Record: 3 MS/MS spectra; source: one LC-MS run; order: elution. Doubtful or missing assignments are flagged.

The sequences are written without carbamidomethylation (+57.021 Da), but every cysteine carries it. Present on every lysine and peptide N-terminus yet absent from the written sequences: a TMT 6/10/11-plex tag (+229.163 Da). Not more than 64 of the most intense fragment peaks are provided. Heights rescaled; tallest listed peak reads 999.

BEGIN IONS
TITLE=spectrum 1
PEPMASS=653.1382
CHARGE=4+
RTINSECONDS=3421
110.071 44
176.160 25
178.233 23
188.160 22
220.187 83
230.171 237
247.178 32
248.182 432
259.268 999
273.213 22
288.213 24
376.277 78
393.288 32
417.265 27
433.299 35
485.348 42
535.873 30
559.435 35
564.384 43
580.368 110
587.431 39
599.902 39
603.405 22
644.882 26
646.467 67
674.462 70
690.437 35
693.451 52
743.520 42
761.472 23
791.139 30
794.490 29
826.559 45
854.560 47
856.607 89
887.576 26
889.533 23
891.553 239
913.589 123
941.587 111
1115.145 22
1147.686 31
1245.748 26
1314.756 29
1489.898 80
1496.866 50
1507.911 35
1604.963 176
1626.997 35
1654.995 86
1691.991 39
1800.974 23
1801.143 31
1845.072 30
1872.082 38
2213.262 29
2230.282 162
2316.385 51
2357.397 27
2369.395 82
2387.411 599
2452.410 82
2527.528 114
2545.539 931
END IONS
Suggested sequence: KSPM[+15.9949]SPW[+15.9949]GKPTLGFK
Reliability: 70%
Other candidates: something else [30%]
Fragment ions:
* 230.171 = tag ion
* 376.277 = y(1)
* 559.435 = a(1)
* 580.368 = y(3)
* 587.431 = b(1)
* 646.467 = a(2)
* 674.462 = b(2)
* 693.451 = y(4)
* 743.520 = a(3)
* 891.553 = y(6)
* 941.587 = b(5)-CH4SO
* 1489.898 = y(9)-H2O
* 1507.911 = y(9)
* 1604.963 = y(10)
* 1654.995 = b(9)-CH4SO
* 1691.991 = y(11)
* 1872.082 = y(13)-CH4SO

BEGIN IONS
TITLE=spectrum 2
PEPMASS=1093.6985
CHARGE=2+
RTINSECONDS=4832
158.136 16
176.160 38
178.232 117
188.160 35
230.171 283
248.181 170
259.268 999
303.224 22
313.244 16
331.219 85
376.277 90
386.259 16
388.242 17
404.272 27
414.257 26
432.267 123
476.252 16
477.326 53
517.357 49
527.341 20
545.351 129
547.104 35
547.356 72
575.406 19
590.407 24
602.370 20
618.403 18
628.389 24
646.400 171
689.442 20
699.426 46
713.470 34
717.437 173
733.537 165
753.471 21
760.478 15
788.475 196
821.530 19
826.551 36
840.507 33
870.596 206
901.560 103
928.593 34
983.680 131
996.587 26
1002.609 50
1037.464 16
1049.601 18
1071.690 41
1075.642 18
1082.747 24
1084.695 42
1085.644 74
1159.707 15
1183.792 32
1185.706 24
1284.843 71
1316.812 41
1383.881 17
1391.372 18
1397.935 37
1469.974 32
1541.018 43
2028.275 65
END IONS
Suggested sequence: TTLTAAITTVLHKK at M+1
Reliability: 99%
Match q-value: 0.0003
Fragment ions:
* 230.171 = tag ion
* 303.224 = a(1)
* 331.219 = b(1)
* 376.277 = y(1)
* 404.272 = a(2)
* 414.257 = b(2)-H2O
* 432.267 = b(2)
* 517.357 = a(3)
* 527.341 = b(3)-H2O
* 545.351 = b(3)
* 618.403 = a(4)
* 628.389 = b(4)-H2O
* 646.400 = b(4)
* 689.442 = a(5)
* 699.426 = b(5)-H2O
* 717.437 = b(5)
* 733.537 = y(2)
* 760.478 = a(6)
* 788.475 = b(6)
* 870.596 = y(3)
* 901.560 = b(7)
* 983.680 = y(4)
* 1002.609 = b(8)
* 1082.747 = y(5)
* 1084.695 = precursor-NH3²⁺
* 1085.644 = b(9)-H2O
* 1183.792 = y(6)
* 1284.843 = y(7)
* 1397.935 = y(8)

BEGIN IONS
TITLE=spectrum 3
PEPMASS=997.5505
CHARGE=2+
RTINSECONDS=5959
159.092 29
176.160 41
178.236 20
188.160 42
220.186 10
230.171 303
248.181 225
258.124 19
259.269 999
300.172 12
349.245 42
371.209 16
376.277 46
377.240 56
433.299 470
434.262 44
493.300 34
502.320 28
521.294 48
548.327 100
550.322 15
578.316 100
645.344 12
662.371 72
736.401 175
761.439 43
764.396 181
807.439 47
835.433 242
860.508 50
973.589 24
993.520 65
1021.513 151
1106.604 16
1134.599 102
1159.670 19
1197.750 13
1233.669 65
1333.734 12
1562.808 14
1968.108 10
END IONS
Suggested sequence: FGSGWAWLVVNN[+0.9840]GK
Reliability: 99%
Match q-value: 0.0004
Fragment ions:
* 159.092 = immonium W
* 230.171 = tag ion
* 258.124 = internal-WA
* 300.172 = internal-WL
* 349.245 = a(1)
* 371.209 = internal-AWL
* 376.277 = y(1)
* 377.240 = b(1)
* 433.299 = y(2)
* 434.262 = b(2)
* 493.300 = a(3)
* 521.294 = b(3)
* 548.327 = y(3)
* 550.322 = a(4)
* 578.316 = b(4)
* 645.344 = y(4)-NH3
* 662.371 = y(4)
* 736.401 = a(5)
* 761.439 = y(5)
* 764.396 = b(5)
* 807.439 = a(6)
* 835.433 = b(6)
* 860.508 = y(6)
* 973.589 = y(7)
* 993.520 = a(7)
* 1021.513 = b(7)
* 1106.604 = a(8)
* 1134.599 = b(8)
* 1159.670 = y(8)
* 1233.669 = b(9)

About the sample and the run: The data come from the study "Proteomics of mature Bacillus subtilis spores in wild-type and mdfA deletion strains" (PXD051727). The specimen is from Bacillus subtilis PY79. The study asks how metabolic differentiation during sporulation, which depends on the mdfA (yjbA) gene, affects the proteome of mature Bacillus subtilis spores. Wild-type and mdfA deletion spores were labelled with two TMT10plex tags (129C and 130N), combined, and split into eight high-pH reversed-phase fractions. Sample details: strain: PY79; material: mature spores; extract: high pH reversed-phase peptide fraction; fraction: 8. Proteins were subjected to digestion with trypsin. Spectra were acquired on Orbitrap Fusion.